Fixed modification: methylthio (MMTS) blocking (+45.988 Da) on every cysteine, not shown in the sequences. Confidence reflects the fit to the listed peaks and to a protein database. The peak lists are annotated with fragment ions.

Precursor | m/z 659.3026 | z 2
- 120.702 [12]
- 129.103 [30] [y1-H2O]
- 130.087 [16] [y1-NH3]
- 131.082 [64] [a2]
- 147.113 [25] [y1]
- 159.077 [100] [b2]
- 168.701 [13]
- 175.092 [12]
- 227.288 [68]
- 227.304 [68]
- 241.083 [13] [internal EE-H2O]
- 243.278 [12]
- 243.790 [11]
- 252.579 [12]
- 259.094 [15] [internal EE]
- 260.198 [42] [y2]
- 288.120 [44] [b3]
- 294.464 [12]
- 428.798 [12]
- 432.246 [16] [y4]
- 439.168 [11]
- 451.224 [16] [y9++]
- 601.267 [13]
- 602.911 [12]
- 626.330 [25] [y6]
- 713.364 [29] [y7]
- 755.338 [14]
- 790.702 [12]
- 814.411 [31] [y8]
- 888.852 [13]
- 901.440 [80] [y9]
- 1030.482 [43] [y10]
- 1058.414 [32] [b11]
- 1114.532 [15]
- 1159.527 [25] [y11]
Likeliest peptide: SAEESTSGHGDIK (confidence 0.99)
Molecular formula: C52H84N16O24
Precursor error: +4.7 ppm
Cleavages seen: 9 of 12
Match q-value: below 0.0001
Precursor neutral mass: 1316.591 Da
Stretches of unproven order: S1-A2, G8-H9, G10-D11

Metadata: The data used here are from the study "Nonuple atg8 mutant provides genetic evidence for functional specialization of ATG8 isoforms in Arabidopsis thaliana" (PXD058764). The sample was prepared from Arabidopsis thaliana. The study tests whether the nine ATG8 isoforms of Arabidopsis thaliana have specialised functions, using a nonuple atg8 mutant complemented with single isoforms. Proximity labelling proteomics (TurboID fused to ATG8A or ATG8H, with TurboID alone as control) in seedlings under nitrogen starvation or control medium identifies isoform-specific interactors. The sample: strain: Col-0; material: seedlings, 7-day-old; extract: streptavidin pull-down of biotinylated proteins, on-bead trypsin digest. Digestion of the proteins employed trypsin. Instrument: Orbitrap Exploris 480 (fragmentation by HCD).